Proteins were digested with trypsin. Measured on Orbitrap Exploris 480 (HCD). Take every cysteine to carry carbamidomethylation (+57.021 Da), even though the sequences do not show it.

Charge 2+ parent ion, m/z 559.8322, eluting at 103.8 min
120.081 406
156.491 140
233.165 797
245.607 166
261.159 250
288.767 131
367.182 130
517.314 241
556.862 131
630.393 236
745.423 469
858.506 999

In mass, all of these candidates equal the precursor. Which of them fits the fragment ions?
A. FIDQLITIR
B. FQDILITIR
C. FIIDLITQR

Candidate C. Matching b and y ions: 2 for A, 0 for B and 5 for C.

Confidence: near certain
Fragment matches: 517.31 = y4, 630.39 = y5, 745.42 = y6, 858.51 = y7, 261.16 = b2, 233.17 = a2, 120.08 = imm(F)